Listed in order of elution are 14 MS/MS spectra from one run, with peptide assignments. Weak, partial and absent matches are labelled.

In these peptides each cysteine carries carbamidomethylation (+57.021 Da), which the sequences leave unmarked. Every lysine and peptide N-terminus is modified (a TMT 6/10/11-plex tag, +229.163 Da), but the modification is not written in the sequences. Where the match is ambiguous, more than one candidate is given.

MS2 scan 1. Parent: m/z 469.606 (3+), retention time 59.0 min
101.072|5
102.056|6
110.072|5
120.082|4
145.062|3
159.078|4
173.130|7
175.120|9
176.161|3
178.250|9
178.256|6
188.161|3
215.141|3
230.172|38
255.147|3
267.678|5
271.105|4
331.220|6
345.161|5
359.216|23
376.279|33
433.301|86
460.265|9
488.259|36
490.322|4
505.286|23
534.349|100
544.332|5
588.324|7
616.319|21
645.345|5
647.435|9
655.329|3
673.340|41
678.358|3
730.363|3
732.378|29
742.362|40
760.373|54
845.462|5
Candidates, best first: {"EEQGSITGK": "99%"}
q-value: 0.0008
Residues whose order the peaks leave open: none
Fragment ions: 376.28 (y1) | 433.30 (y2) | 534.35 (y3) | 267.68 (y3²⁺) | 647.44 (y4) | 359.22 (b1) | 488.26 (b2) | 616.32 (b3) | 673.34 (b4) | 760.37 (b5) | 655.33 (b4-H2O) | 742.36 (b5-H2O) | 331.22 (a1) | 460.27 (a2) | 588.32 (a3) | 645.35 (a4) | 732.38 (a5) | 145.06 (int(GS)) | 159.08 (int(TG)) | 215.14 (int(IT)) | 101.07 (Imm-Q) | 102.06 (Imm-E) | 230.17 (cleaved tag)

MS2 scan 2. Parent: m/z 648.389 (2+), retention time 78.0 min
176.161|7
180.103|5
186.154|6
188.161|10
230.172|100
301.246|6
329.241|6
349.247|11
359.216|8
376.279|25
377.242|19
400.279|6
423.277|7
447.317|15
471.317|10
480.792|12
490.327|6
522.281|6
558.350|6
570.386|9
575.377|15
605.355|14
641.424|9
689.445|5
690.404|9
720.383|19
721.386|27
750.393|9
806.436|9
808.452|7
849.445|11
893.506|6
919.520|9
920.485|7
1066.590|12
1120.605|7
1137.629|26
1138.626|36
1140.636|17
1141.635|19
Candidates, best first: {"EYVELGK": "90%"}
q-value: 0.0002
Residues whose order the peaks leave open: V3-E4, L5-G6
Fragment ions: 376.28 (y1) | 359.22 (b1) | 522.28 (b2) | 750.39 (b4) | 230.17 (cleaved tag)

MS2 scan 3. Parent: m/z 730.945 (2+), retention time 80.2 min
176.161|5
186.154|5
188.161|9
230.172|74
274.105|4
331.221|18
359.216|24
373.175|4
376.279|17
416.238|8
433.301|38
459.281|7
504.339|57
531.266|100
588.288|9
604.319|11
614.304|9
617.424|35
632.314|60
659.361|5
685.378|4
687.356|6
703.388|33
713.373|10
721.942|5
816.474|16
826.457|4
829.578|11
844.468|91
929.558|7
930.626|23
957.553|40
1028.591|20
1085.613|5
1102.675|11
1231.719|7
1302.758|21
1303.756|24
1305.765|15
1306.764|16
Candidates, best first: {"EGDTVLIAGK": "99%"}
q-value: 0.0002
Residues whose order the peaks leave open: V5-L6
Fragment ions: 376.28 (y1) | 433.30 (y2) | 504.34 (y3) | 617.42 (y4) | 829.58 (y6) | 930.63 (y7) | 1102.68 (y9) | 359.22 (b1) | 416.24 (b2) | 531.27 (b3) | 632.31 (b4) | 844.47 (b6) | 957.55 (b7) | 1028.59 (b8) | 1085.61 (b9) | 614.30 (b4-H2O) | 713.37 (b5-H2O) | 826.46 (b6-H2O) | 331.22 (a1) | 604.32 (a4) | 816.47 (a6) | 929.56 (a7) | 721.94 (precursor-H2O²⁺) | 274.11 (int(GDT)) | 373.18 (int(GDTV)) | 230.17 (cleaved tag)

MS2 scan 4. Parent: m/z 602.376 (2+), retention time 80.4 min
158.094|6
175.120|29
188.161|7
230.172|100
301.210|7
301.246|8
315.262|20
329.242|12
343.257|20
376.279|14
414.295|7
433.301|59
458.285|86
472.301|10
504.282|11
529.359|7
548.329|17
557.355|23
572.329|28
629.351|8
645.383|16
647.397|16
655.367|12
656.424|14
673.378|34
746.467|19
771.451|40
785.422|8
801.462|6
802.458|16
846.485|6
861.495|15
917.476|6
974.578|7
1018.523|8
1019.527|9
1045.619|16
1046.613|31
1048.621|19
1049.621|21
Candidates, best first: {"LDVVDGK": "99%"}
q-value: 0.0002
Residues whose order the peaks leave open: none
Fragment ions: 376.28 (y1) | 433.30 (y2) | 548.33 (y3) | 647.40 (y4) | 746.47 (y5) | 861.50 (y6) | 343.26 (b1) | 458.29 (b2) | 557.36 (b3) | 656.42 (b4) | 771.45 (b5) | 315.26 (a1) | 529.36 (a3) | 230.17 (cleaved tag)

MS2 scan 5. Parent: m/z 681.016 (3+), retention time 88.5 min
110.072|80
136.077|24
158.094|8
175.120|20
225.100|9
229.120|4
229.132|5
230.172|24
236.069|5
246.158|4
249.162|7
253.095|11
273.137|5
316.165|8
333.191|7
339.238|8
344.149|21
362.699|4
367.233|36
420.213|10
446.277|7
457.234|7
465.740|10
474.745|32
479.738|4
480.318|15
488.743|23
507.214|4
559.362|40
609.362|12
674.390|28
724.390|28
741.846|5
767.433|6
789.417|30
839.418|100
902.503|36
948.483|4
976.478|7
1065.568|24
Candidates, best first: {"HIEDDHYIDDLLSAR": "99%"}
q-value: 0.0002
Residues whose order the peaks leave open: none
Fragment ions: 175.12 (y1) | 246.16 (y2) | 333.19 (y3) | 446.28 (y4) | 559.36 (y5) | 674.39 (y6) | 789.42 (y7) | 902.50 (y8) | 1065.57 (y9) | 367.23 (b1) | 480.32 (b2) | 609.36 (b3) | 724.39 (b4) | 362.70 (b4²⁺) | 839.42 (b5) | 420.21 (b5²⁺) | 976.48 (b6) | 488.74 (b6²⁺) | 741.85 (b10²⁺) | 158.09 (y1-NH3) | 229.13 (y2-NH3) | 316.17 (y3-NH3) | 479.74 (b6-H2O²⁺) | 339.24 (a1) | 948.48 (a6) | 225.10 (int(DH-CO)) | 229.12 (int(ID)) | 253.10 (int(DH)) | 344.15 (int(IDD)) | 457.23 (int(IDDL)) | 507.21 (int(YIDD)) | 110.07 (Imm-H) | 136.08 (Imm-Y) | 230.17 (cleaved tag)

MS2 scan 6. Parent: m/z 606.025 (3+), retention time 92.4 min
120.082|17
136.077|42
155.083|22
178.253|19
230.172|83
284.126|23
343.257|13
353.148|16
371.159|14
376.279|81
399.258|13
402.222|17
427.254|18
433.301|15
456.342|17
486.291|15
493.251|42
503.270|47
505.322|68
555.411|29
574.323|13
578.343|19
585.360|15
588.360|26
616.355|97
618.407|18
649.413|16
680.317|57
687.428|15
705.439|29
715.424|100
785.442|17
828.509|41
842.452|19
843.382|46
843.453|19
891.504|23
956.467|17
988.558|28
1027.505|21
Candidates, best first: {"GDTIVLPGESIEK": "99%"}
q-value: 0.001
Residues whose order the peaks leave open: G1-D2, G8-E9
Fragment ions: 376.28 (y1) | 505.32 (y2) | 618.41 (y3) | 705.44 (y4) | 891.50 (y6) | 988.56 (y7) | 402.22 (b2) | 503.27 (b3) | 616.36 (b4) | 715.42 (b5) | 828.51 (b6) | 687.43 (y4-H2O) | 588.36 (a4) | 155.08 (int(PG)) | 284.13 (int(PGE)) | 371.16 (int(PGES)) | 230.17 (cleaved tag)

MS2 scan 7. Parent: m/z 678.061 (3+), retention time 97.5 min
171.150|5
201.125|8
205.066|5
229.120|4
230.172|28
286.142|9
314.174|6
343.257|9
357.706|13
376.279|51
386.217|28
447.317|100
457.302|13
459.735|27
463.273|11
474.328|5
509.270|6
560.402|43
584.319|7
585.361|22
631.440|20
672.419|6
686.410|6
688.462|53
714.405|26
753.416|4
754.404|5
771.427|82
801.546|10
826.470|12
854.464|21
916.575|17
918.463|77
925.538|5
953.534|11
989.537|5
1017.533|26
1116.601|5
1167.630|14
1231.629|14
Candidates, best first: {"LNQEGM[Oxidation]VVDLGAIAK": "99%"}
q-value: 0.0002
Residues whose order the peaks leave open: none
Fragment ions: 376.28 (y1) | 447.32 (y2) | 560.40 (y3) | 631.44 (y4) | 688.46 (y5) | 801.55 (y6) | 916.58 (y7) | 343.26 (b1) | 457.30 (b2) | 585.36 (b3) | 714.41 (b4) | 771.43 (b5) | 918.46 (b6) | 1017.53 (b7) | 1116.60 (b8) | 1231.63 (b9) | 753.42 (b5-H2O) | 754.40 (b5-NH3) | 854.46 (b6-CH4SO) | 953.53 (b7-CH4SO) | 1167.63 (b9-CH4SO) | 686.41 (a4) | 989.54 (a7) | 201.13 (int(DL-CO)) | 205.07 (int(GM[Oxidation])) | 229.12 (int(DL)) | 286.14 (int(DLG)) | 314.17 (int(VVD)) | 230.17 (cleaved tag)

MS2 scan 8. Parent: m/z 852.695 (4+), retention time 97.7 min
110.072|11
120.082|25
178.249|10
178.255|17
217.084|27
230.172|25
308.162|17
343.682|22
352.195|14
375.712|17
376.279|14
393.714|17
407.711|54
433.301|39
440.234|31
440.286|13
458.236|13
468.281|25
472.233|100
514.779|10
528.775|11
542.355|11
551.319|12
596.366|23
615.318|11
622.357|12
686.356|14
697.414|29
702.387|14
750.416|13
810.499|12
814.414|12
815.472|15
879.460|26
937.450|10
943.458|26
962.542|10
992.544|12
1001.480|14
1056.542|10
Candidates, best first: {"IAQCLFTDNQGEEHQVAGEQIITYGK": "90%"}
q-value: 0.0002
Residues whose order the peaks leave open: I1-Q3, T7-I21
Fragment ions: 376.28 (y1) | 433.30 (y2) | 596.37 (y3) | 697.41 (y4) | 810.50 (y5) | 542.36 (b3) | 702.39 (b4) | 815.47 (b5) | 962.54 (b6) | 110.07 (Imm-H) | 120.08 (Imm-F) | 230.17 (cleaved tag)

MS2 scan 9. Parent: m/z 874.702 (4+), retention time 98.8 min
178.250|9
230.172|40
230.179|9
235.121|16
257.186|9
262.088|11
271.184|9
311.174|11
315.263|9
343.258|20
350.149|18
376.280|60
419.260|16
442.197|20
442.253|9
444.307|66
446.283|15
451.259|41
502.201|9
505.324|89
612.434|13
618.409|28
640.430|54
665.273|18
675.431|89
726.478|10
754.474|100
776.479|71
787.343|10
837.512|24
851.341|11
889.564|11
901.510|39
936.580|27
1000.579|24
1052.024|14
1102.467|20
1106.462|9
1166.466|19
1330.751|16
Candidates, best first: {"ITPVNM[Oxidation]VPAGM[Oxidation]EPHDWEPSAADITGLEK": "90%"}
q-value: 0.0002
Residues whose order the peaks leave open: P3-V4, P8-E17, P18-D22
Fragment ions: 376.28 (y1) | 505.32 (y2) | 618.41 (y3) | 675.43 (y4) | 776.48 (y5) | 889.56 (y6) | 1330.75 (y11) | 343.26 (b1) | 444.31 (b2) | 640.43 (b4) | 754.47 (b5) | 901.51 (b6) | 1000.58 (b7) | 837.51 (b6-CH4SO) | 936.58 (b7-CH4SO) | 315.26 (a1) | 612.43 (a4) | 726.48 (a5) | 235.12 (int(PH)) | 262.09 (int(NM[Oxidation])) | 311.17 (int(PVN)) | 350.15 (int(PHD)) | 442.20 (int(PSAAD)) | 502.20 (int(PAGM[Oxidation]E)) | 665.27 (int(PHDWE)) | 230.17 (cleaved tag)

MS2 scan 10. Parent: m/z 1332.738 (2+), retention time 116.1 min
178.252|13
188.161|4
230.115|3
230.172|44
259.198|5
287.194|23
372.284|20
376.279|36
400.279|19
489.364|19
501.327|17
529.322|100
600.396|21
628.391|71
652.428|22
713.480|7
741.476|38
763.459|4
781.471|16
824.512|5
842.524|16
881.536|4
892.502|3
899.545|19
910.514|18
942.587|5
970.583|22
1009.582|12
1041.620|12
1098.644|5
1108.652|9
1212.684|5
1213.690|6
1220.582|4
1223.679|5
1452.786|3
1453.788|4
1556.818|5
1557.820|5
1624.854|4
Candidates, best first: {"GIEVITGAAGNTQDVVEEYLK": "99%"}
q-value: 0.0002
Residues whose order the peaks leave open: T12-Q13
Fragment ions: 376.28 (y1) | 489.36 (y2) | 652.43 (y3) | 781.47 (y4) | 910.51 (y5) | 1009.58 (y6) | 1108.65 (y7) | 1223.68 (y8) | 1452.79 (y10) | 287.19 (b1) | 400.28 (b2) | 529.32 (b3) | 628.39 (b4) | 741.48 (b5) | 842.52 (b6) | 899.55 (b7) | 970.58 (b8) | 1041.62 (b9) | 1098.64 (b10) | 1212.68 (b11) | 1556.82 (b14) | 763.46 (y4-H2O) | 892.50 (y5-H2O) | 824.51 (b6-H2O) | 881.54 (b7-H2O) | 259.20 (a1) | 372.28 (a2) | 501.33 (a3) | 600.40 (a4) | 713.48 (a5) | 942.59 (a8) | 230.12 (int(TQ)) | 230.17 (cleaved tag) | 1213.69 (b11+i) | 1453.79 (y10+i) | 1557.82 (b14+i)

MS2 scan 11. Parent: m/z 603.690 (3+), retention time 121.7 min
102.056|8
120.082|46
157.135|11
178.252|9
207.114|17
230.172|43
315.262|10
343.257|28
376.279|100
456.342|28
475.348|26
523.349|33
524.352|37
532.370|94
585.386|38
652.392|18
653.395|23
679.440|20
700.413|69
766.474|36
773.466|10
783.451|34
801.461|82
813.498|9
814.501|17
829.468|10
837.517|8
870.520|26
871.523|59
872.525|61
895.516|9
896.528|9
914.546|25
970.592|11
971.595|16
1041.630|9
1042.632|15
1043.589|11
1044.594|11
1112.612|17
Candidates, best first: {"ILEDTLESFGVK": "99%"}
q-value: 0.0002
Residues whose order the peaks leave open: none
Fragment ions: 376.28 (y1) | 475.35 (y2) | 532.37 (y3) | 679.44 (y4) | 766.47 (y5) | 895.52 (y6) | 343.26 (b1) | 456.34 (b2) | 585.39 (b3) | 700.41 (b4) | 801.46 (b5) | 914.55 (b6) | 1043.59 (b7) | 783.45 (b5-H2O) | 1112.61 (b8-H2O) | 315.26 (a1) | 773.47 (a5) | 102.06 (Imm-E) | 120.08 (Imm-F) | 230.17 (cleaved tag) | 1044.59 (b7+i)

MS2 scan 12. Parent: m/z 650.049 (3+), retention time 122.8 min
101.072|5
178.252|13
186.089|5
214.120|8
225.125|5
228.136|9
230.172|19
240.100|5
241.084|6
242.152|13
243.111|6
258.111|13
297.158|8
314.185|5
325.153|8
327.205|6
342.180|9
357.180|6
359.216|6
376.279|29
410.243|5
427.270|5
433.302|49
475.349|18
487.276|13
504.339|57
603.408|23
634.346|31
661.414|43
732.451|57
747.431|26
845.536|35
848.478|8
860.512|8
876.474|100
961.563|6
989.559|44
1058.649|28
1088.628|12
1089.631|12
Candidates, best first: {"EQFLEIVQEVAGK": "99%"}
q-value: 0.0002
Residues whose order the peaks leave open: none
Fragment ions: 376.28 (y1) | 433.30 (y2) | 504.34 (y3) | 603.41 (y4) | 732.45 (y5) | 860.51 (y6) | 359.22 (b1) | 487.28 (b2) | 634.35 (b3) | 747.43 (b4) | 876.47 (b5) | 989.56 (b6) | 1088.63 (b7) | 848.48 (a5) | 961.56 (a6) | 228.14 (int(VQ)) | 240.10 (int(QE-H2O)) | 258.11 (int(QE)) | 357.18 (int(VQE)) | 101.07 (Imm-Q) | 230.17 (cleaved tag) | 1089.63 (b7+i)

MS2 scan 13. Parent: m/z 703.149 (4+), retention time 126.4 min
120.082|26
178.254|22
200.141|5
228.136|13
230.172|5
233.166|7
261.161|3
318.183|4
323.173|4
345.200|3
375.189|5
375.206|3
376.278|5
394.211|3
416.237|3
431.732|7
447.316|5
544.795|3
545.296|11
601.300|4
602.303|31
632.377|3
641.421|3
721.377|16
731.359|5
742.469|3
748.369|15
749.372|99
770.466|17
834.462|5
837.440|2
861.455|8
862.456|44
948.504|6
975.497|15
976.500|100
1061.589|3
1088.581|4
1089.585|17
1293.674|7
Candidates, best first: {"LIQGEPPQAVAELVNALM[Oxidation]NEAK": "60%"}
Fragment ions: 376.28 (y1) | 447.32 (y2) | 837.44 (y5) | 641.42 (b4) | 770.47 (b5) | 742.47 (a5) | 230.17 (cleaved tag)

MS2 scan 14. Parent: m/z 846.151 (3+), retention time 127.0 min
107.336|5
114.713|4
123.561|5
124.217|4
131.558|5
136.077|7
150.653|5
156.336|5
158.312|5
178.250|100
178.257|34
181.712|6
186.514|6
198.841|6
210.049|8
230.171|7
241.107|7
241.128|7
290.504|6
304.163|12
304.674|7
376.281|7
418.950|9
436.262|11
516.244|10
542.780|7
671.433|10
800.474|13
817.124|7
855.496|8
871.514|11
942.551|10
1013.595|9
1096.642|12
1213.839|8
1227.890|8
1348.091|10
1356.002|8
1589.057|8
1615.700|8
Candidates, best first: {"VATVAEAAAQADLIQILLPDER": "90%"}
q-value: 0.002
Residues whose order the peaks leave open: V1-A5, Q10-L13, I14-Q15, P19-D20, E21-R22
Fragment ions: 304.16 (y2) | 516.24 (y4) | 855.50 (y7) | 1096.64 (y9) | 671.43 (b5) | 800.47 (b6) | 871.51 (b7) | 942.55 (b8) | 1013.60 (b9) | 230.17 (cleaved tag)

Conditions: Sample species: Desulfitobacterium hafniense DCB-2. Experimental condition: strain: DCB-2; material: cells; extract: OFF-Gel peptide fraction; fraction: 01. Proteins were cut into peptides with trypsin. Mass spectrometer: Orbitrap Fusion Lumos. Fragmentation method: HCD.